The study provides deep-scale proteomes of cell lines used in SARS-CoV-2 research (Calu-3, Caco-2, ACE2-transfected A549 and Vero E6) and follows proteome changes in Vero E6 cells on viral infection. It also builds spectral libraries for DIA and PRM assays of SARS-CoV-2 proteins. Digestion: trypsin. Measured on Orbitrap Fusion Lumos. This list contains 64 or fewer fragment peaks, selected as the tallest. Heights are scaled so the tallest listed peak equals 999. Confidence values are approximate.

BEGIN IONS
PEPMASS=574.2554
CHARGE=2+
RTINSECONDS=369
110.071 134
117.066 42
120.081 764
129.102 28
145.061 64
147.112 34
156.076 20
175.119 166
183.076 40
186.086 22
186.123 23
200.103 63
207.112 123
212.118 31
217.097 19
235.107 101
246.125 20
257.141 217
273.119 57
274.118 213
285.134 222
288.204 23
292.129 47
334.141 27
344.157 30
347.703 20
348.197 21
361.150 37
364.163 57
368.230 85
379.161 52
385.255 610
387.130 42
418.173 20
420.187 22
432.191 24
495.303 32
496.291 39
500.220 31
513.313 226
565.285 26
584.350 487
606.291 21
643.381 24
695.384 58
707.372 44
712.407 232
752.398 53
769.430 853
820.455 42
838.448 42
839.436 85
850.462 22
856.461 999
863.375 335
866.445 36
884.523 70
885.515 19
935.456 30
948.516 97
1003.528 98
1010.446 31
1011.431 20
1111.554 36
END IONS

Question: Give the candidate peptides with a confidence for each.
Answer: HFPC(cam)ELC(cam)GK
Posterior probability: 0.99
Close rivals: none found

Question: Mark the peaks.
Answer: imm H = 110.071 | imm F = 120.081 | y1-H2O = 129.102 | y1 = 147.112 | y2-H2O = 186.123 | a2 = 257.141 | b2 = 285.134 | y3 = 364.163 | PC(cam)E internal = 387.130 | y7++ = 432.191 | PC(cam)EL internal = 500.220 | y5 = 606.291 | y7 = 863.375 | y8 = 1010.446

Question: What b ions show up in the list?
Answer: b2.

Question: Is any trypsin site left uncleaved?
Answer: It has none.

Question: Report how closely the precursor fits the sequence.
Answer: Theoretical m/z 574.2548; mass error +1.1 ppm.

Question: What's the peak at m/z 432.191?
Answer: At m/z 432.191 the ion is y7++, which denotes the last 7 residues (PCELCGK), charge 2+.